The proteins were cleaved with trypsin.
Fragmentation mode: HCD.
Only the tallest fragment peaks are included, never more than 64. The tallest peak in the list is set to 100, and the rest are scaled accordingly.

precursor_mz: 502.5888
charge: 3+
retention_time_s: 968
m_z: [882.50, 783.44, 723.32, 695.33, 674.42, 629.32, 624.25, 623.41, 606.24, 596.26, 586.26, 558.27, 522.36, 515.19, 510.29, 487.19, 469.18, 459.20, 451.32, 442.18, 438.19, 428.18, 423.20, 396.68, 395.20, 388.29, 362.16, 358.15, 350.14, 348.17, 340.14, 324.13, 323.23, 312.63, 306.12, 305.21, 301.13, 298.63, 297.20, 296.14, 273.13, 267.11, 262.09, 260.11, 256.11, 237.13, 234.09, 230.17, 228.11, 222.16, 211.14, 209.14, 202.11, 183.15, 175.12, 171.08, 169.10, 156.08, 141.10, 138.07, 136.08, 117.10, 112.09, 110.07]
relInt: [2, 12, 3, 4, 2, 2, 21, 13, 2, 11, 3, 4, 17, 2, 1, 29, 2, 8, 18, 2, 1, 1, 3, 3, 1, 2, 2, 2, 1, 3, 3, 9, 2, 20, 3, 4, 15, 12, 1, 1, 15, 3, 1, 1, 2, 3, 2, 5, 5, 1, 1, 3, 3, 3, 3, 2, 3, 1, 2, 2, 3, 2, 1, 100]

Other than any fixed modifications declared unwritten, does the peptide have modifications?
Yes (carbamidomethylation on C7 and a TMTpro tag on K10).

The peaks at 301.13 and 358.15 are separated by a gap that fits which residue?
Peak-to-peak difference 57.02; matches glycine (G), residue mass 57.02.

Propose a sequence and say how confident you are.
  HYGEHVC[Carbamidomethyl]TAK[TMTpro] | 99%

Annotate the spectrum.
imm(H) 110.07, imm(Y) 136.08, internal HV-CO 209.14, internal C[Carbamidomethyl]T-CO 234.09, internal HV 237.13, internal VC[Carbamidomethyl] 260.11, internal C[Carbamidomethyl]T 262.09, internal EH 267.11, a2 273.13, b2 301.13, whole tag 305.21, internal GEH-H2O 306.12, b5++ 312.63, internal GEH 324.13, b3-H2O 340.14, internal YGE 350.14, b3 358.15, b6++ 362.16, internal GEHV 423.20, b7++ 442.18, y1 451.32, a4 459.20, b4-H2O 469.18, b4 487.19, y6++ 510.29, y2 522.36, a5 596.26, b5-H2O 606.24, y3 623.41, b5 624.25, a6 695.33, b6 723.32, y4 783.44, y5 882.50

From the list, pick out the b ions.
b2, b3, b4, b5, b6 and b7.

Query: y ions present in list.
y1, y2, y3, y4, y5 and y6.

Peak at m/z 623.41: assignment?
The m/z 623.41 peak is y3, meaning the last 3 residues (TAK), charge 1+.

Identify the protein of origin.
Myb-binding protein 1A (MYBBP1A, Q9BQG0, Homo sapiens), residues 332 to 341.